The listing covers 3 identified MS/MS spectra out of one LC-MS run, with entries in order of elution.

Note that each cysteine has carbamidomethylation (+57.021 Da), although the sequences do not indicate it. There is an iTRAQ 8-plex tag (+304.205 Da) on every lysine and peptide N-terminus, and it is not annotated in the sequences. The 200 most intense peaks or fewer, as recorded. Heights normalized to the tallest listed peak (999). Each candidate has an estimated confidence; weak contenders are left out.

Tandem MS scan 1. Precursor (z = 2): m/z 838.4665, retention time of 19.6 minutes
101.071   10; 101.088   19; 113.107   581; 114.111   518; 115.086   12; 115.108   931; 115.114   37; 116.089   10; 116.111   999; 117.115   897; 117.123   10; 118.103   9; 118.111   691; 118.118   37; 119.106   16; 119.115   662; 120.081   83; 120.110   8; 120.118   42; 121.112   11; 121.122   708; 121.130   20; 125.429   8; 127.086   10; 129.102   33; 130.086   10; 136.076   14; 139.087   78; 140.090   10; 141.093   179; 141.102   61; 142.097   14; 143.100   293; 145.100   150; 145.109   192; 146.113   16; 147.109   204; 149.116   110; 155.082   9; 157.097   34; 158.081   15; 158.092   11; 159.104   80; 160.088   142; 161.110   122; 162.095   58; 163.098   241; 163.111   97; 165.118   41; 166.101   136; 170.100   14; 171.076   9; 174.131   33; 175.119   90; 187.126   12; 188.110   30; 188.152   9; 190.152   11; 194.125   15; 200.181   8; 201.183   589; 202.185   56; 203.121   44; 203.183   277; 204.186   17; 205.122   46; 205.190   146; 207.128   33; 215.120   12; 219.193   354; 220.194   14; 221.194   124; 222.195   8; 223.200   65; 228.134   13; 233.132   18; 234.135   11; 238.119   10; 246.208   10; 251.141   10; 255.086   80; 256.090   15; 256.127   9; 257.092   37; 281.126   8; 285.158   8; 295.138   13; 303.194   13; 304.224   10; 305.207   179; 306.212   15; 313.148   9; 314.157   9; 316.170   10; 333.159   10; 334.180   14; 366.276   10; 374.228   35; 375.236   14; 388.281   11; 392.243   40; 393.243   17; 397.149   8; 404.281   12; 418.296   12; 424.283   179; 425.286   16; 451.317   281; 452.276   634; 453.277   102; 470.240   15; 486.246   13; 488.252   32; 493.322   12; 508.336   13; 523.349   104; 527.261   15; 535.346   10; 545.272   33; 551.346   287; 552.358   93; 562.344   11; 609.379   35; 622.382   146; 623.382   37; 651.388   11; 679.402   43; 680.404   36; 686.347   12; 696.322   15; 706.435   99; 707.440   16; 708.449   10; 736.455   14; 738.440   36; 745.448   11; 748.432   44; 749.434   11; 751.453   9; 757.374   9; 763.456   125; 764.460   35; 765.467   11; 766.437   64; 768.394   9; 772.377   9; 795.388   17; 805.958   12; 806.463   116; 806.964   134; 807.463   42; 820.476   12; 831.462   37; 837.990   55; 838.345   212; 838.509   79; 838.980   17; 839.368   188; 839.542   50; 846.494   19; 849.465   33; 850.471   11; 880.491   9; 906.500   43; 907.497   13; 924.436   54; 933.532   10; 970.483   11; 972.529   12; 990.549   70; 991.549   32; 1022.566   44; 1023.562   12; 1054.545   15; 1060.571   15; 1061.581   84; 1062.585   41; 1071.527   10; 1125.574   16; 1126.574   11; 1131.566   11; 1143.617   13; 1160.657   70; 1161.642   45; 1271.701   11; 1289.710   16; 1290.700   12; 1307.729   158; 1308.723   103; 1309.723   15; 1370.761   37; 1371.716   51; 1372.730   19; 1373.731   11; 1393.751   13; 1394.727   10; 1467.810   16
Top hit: FVAGSM[Oxidation]GPGTK, secure
Formula: C60[13C]14H122N18[15N]2O21S | Monoisotopic mass: 1674.9225 Da
Ions assigned:
451.317	y1 +K
552.358	y2 +T
609.379	y3 +G
706.435	y4 +P
763.456	y5 +G
1054.545	y8 +GSM[Oxidation]
1125.574	y9 +A
452.276	b1 +F
551.346	b2 +V
622.382	b3 +A
679.402	b4 +G
766.437	b5 +S
970.483	b7 +M[Oxidation]G
535.346	y2-NH3
745.448	y5-H2O
846.494	y6-CH4SO
990.549	y8-CH4SO
1061.581	y9-CH4SO
748.432	b5-H2O
849.465	b6-CH4SO
1060.571	b9-CH4SO
424.283	a1
523.349	a2
738.440	a5
806.463	precursor-CH4SO++
228.134	int VAG
238.119	int PGT-H2O
256.127	int PGT
313.148	int GPGT
113.107	tag reporter
114.111	tag reporter
115.108	tag reporter
115.114	tag reporter
116.111	tag reporter
117.115	tag reporter
118.103	tag reporter
118.111	tag reporter
118.118	tag reporter
119.106	tag reporter
119.115	tag reporter
120.110	tag reporter
120.118	tag reporter
121.112	tag reporter
121.122	tag reporter
425.286	a1 13C
453.277	b1 13C
623.382	b3 13C
680.404	b4 13C
707.440	y4 13C
708.449	y4 13C2
749.434	b5-H2O 13C
764.460	y5 13C
765.467	y5 13C2
806.964	precursor-CH4SO++ 13C
807.463	precursor-CH4SO++ 13C2
850.471	b6-CH4SO 13C
991.549	y8-CH4SO 13C
1062.585	y9-CH4SO 13C
1126.574	y9 13C

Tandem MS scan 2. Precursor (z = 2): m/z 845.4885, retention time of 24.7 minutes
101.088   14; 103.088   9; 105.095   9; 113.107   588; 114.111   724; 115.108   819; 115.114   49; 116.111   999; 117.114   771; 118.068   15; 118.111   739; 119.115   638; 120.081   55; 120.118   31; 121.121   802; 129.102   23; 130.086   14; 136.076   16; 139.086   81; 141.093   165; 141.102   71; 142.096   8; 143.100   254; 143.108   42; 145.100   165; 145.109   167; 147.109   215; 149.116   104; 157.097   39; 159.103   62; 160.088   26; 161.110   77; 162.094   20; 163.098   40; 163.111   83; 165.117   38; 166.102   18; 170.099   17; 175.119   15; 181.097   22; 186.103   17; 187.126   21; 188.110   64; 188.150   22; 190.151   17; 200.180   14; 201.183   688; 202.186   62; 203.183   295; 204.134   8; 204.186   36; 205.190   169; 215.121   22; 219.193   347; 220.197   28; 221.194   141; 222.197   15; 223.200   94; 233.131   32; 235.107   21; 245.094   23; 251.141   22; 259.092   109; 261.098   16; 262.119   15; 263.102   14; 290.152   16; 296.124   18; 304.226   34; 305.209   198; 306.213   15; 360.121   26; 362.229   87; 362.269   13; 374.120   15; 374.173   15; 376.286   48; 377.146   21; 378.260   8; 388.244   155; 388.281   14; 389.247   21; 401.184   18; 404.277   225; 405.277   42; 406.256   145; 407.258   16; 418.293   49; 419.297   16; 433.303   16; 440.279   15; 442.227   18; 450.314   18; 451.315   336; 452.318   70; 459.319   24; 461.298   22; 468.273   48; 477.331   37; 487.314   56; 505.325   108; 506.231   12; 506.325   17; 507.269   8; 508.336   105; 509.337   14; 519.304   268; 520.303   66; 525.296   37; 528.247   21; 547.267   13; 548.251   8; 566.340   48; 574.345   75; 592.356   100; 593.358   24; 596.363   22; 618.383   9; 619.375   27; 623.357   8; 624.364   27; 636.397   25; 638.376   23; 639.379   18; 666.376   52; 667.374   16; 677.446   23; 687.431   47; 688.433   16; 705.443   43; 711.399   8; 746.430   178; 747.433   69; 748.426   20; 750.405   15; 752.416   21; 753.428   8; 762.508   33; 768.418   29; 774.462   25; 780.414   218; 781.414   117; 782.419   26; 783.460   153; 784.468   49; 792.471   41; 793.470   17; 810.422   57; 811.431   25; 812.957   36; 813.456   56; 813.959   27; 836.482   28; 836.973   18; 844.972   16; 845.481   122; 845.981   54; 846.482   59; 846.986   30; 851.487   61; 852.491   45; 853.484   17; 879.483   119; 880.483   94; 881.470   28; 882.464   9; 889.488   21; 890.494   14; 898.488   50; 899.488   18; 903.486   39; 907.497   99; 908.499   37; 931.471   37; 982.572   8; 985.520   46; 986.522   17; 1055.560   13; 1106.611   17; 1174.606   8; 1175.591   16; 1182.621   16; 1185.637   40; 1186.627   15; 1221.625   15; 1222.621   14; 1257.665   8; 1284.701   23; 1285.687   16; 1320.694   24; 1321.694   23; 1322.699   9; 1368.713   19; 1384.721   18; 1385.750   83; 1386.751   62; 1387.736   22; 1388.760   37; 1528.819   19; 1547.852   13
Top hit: TVSLSDFQGK, probable
Formula: C61[13C]14H124N18[15N]2O23 | Monoisotopic mass: 1688.9559 Da
Ions assigned:
451.315	y1 +K
508.336	y2 +G
636.397	y3 +Q
783.460	y4 +F
898.488	y5 +D
985.520	y6 +S
1185.637	y8 +SL
1284.701	y9 +V
406.256	b1 +T
505.325	b2 +V
592.356	b3 +S
705.443	b4 +L
792.471	b5 +S
907.497	b6 +D
1182.621	b8 +FQ
433.303	y1-H2O
618.383	y3-H2O
487.314	b2-H2O
574.345	b3-H2O
687.431	b4-H2O
774.462	b5-H2O
889.488	b6-H2O
1221.625	b9-H2O
378.260	a1
477.331	a2
677.446	a4
836.482	precursor-H2O++
836.973	precursor-NH3++
845.481	precursor++
305.209	tag ion
113.107	tag reporter
114.111	tag reporter
115.108	tag reporter
115.114	tag reporter
116.111	tag reporter
117.114	tag reporter
118.111	tag reporter
119.115	tag reporter
120.118	tag reporter
121.121	tag reporter
306.213	tag ion 13C
407.258	b1 13C
452.318	y1 13C
506.325	b2 13C
509.337	y2 13C
593.358	b3 13C
688.433	b4-H2O 13C
784.468	y4 13C
793.470	b5 13C
845.981	precursor++ 13C
846.482	precursor++ 13C2
846.986	precursor++ 13C3
890.494	b6-H2O 13C
899.488	y5 13C
908.499	b6 13C
986.522	y6 13C
1222.621	b9-H2O 13C

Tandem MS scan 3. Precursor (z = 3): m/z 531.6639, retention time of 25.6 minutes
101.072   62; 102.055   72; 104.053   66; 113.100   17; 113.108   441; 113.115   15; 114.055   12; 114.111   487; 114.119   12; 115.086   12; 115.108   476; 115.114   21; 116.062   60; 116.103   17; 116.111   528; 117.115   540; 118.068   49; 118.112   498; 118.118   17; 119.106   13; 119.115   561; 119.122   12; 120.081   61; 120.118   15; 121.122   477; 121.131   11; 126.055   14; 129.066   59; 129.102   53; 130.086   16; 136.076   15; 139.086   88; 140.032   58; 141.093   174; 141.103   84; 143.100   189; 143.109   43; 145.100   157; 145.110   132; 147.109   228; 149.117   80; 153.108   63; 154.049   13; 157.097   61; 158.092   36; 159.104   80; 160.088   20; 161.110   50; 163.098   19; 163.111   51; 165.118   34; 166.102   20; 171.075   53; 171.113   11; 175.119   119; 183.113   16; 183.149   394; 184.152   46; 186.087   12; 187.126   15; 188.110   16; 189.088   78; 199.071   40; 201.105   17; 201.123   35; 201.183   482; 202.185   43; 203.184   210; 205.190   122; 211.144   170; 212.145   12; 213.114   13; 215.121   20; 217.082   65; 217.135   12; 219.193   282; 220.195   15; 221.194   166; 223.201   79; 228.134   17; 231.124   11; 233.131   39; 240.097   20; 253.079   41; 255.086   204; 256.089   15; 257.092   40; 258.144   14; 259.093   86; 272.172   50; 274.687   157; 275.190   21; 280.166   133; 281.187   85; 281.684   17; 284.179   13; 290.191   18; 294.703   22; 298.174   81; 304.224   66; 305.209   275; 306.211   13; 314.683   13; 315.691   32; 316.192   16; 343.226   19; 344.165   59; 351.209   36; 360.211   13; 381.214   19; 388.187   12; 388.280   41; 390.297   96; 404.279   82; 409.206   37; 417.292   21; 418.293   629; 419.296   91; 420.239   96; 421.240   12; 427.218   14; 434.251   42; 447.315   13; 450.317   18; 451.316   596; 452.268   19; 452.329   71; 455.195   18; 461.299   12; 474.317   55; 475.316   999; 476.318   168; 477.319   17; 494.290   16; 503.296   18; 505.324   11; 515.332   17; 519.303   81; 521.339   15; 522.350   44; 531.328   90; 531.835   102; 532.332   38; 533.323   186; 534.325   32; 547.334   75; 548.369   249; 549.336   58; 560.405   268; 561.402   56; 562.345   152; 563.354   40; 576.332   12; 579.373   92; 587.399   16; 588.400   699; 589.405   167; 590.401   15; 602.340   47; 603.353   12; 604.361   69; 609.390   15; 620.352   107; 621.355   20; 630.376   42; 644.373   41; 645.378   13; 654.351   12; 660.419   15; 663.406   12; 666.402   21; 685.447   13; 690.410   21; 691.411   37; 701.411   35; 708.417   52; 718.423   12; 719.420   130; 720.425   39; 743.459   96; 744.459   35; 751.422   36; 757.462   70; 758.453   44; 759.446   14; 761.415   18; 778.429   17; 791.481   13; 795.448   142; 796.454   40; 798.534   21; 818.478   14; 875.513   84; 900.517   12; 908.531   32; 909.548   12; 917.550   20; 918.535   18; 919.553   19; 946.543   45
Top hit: LGIPLSEQK, secure
Formula: C58[13C]14H125N17[15N]2O20 | Monoisotopic mass: 1591.9759 Da
Ions assigned:
451.316	y1 +K
579.373	y2 +Q
290.191	y2++
708.417	y3 +E
795.448	y4 +S
908.531	y5 +L
503.296	y6++ +P
418.293	b1 +L
475.316	b2 +G
588.400	b3 +I
685.447	b4 +P
798.534	b5 +L
562.345	y2-NH3
690.410	y3-H2O
494.290	y6-H2O++
390.297	a1
560.405	a3
280.166	int PLS-H2O
298.174	int PLS
427.218	int PLSE
101.072	Imm-Q
102.055	Imm-E
305.209	tag ion
113.108	tag reporter
113.115	tag reporter
114.111	tag reporter
114.119	tag reporter
115.108	tag reporter
115.114	tag reporter
116.103	tag reporter
116.111	tag reporter
117.115	tag reporter
118.112	tag reporter
118.118	tag reporter
119.106	tag reporter
119.115	tag reporter
119.122	tag reporter
120.118	tag reporter
121.122	tag reporter
306.211	tag ion 13C
419.296	b1 13C
476.318	b2 13C
477.319	b2 13C2
589.405	b3 13C
796.454	y4 13C

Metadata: The biological material was derived from Microcystis aeruginosa. The study asks how phosphorus limitation changes the proteome of the bloom-forming cyanobacterium Microcystis aeruginosa FACHB-905 and its microcystin production. Cultures were grown for 7 days at 5.4, 0.054 or 0 mg/L phosphorus, and biological replicates were combined in one 8-plex iTRAQ experiment. The runs are the 15 SCX fractions of that single labelled mixture. Experimental condition: strain: FACHB-905; material: cells; medium: BG-11 with varied phosphorus; time: 7 days; mixed conditions: phosphorus 5.4 mg/L (2 replicates), 0.054 mg/L (3 replicates), 0 mg/L (3 replicates); fraction: SCX fraction 6. The peptides result from digestion with trypsin. Fragmentation: HCD; instrument: Q Exactive HF.